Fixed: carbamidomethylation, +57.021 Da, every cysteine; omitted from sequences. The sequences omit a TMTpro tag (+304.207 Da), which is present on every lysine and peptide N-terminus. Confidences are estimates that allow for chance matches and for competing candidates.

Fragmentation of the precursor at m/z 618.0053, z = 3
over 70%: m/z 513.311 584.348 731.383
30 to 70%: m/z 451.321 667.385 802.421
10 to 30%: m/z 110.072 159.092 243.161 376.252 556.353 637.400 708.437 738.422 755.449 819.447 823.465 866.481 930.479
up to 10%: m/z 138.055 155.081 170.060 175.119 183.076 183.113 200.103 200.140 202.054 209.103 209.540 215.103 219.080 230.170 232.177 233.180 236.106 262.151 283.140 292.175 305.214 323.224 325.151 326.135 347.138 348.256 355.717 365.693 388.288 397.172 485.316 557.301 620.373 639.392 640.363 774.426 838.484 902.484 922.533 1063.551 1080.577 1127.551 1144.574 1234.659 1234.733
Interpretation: AHAM(ox)AQVDAWK - very strong
Theoretical neutral mass: 1850.9958 Da
Precursor error: -1.0 ppm
Bond coverage: 10 of 10
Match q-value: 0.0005
Interpreted peaks: y1 451.321 | y2 637.400 | y3 708.437 | y4 823.465 | y5 922.533 | b1 376.252 | b2 513.311 | b3 584.348 | b4 731.383 | b5 802.421 | b6 930.479 | b8 1144.574 | y2-NH3 620.373 | b4-CH4SO 667.385 | b5-CH4SO 738.422 | b6-CH4SO 866.481 | b8-CH4SO 1080.577 | b8-NH3 1127.551 | a1 348.256 | a2 485.316 | a3 556.353 | a5 774.426 | a6 902.484 | internal AQ 200.103 | internal HA 209.103 | internal VD 215.103 | internal AM(ox) 219.080 | internal M(ox)AQ 347.138 | H immonium 110.072 | W immonium 159.092 | intact tag 305.214

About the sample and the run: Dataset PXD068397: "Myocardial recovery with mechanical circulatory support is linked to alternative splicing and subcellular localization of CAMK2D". The sample originates from Homo sapiens. The protein sample was treated with trypsin for digestion. Spectra from Q Exactive HF-X. Note that fragments of known charge are reported as if singly charged.